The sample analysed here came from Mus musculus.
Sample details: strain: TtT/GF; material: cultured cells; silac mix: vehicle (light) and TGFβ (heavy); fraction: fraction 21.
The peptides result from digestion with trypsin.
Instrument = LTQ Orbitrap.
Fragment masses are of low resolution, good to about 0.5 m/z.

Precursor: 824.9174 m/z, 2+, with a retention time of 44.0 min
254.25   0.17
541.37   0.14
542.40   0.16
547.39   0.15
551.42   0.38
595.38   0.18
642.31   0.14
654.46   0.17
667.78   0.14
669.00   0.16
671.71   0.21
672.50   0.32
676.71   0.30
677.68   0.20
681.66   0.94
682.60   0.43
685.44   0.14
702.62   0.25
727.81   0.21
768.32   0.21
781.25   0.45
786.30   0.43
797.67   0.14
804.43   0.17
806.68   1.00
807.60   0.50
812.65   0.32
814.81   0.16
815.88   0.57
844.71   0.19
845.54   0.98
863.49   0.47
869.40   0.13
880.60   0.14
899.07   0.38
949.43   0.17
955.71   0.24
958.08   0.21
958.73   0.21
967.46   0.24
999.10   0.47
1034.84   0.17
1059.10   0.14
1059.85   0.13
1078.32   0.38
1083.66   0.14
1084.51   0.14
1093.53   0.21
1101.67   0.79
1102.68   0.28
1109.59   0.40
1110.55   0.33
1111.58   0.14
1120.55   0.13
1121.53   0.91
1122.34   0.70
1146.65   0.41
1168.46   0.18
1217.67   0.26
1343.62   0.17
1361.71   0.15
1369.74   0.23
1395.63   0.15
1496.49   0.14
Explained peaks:
  254.25 y2
  595.38 y5
  804.43 b8
  815.88 precursor-H2O^2
  845.54 y7
  949.43 b9-H2O
  958.73 y8
  967.46 b9
  1059.85 y9
  1146.65 y10
  1168.46 b11
  1217.67 y11
  1395.63 b13
Peptide: MATQASTLYSNNITK(+6) (99%)
Modified residues: a heavy SILAC label on K15 | Calculated mass: 1647.8234 Da | Intensity explained: 20% | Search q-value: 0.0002 | Organism: Mus musculus | Precursor neutral mass: 1647.820 Da | Residues whose order the peaks leave open: M1-Q4, N12-I13, T14-K15